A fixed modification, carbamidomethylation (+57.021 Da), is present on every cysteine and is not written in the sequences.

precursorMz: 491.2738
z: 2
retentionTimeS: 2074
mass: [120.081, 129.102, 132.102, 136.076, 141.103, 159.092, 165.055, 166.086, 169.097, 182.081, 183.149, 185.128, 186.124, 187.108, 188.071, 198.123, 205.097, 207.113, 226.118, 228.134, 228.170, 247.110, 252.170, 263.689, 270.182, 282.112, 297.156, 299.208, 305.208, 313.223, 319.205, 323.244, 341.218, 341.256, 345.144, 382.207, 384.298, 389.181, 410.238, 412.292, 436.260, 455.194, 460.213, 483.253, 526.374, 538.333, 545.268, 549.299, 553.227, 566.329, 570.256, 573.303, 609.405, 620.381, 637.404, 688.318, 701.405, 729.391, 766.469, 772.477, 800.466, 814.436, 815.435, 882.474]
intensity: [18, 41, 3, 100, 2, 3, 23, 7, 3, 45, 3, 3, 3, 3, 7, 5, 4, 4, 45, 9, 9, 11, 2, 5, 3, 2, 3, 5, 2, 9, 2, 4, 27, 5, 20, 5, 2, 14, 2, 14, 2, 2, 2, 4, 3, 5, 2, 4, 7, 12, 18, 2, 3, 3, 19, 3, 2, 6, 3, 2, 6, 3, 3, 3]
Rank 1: VKIAPQYY
P(correct): 0.99
Calculated monoisotopic mass: 980.5331 Da; Precursor error: -0.1 ppm; Matched intensity: 58%; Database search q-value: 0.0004; Neutral mass: 980.533 Da; Residues whose order the peaks leave open: P5-Q6
Marked peaks: y1 at 182.081; y2 at 345.144; y4 at 570.256; y7 at 882.474; b2 at 228.170; b3 at 341.256; b4 at 412.292; b6 at 637.404; b6^2+ at 319.205; b7 at 800.466; y3-H2O at 455.194; y4-NH3 at 553.227; b3-H2O at 323.244; b6-NH3 at 620.381; a4 at 384.298; a6 at 609.405; AP-CO internal at 141.103; AP internal at 169.097; IA internal at 185.128; PQ-CO internal at 198.123; PQ internal at 226.118; APQ internal at 297.156; KIA internal at 313.223; PQY internal at 389.181; IAPQ internal at 410.238; Imm-Y at 136.076

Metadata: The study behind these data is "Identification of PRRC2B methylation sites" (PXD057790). Sample organism: Homo sapiens. Cleaved with chymotrypsin. The spectra come from Q Exactive, and fragmentation was by HCD.